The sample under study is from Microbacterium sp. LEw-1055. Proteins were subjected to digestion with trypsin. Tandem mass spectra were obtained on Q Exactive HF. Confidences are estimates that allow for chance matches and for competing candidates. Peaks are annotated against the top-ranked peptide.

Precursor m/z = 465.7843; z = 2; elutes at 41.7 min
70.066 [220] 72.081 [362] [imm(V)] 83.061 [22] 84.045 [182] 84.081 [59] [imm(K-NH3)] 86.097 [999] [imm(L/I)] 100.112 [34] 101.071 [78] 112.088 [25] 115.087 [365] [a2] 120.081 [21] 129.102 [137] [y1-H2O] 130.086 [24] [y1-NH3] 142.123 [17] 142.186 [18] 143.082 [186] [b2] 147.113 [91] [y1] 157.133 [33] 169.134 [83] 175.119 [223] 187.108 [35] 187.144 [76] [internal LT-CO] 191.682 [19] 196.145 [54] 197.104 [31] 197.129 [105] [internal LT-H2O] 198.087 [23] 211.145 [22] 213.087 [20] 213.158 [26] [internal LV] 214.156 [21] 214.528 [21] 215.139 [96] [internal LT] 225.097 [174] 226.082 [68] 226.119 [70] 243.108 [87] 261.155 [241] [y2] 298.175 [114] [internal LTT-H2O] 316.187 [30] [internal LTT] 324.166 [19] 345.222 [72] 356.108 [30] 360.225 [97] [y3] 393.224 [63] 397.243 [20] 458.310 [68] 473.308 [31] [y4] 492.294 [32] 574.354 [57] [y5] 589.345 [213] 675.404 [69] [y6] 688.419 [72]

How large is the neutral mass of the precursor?
Neutral mass: 929.554 Da; formula: (m/z − 1.00728) × 2.

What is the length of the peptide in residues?
Its length is 9 residues.

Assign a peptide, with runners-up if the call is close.
AALTTLVNK
Est. probability: 0.99
Probable second peptide in the scan: QNVPVFAR (2+, m/z 465.76): y1 (175.119) | b2 (243.108) | y3 (393.224) | y4 (492.294) | y5 (589.345) | y6 (688.419)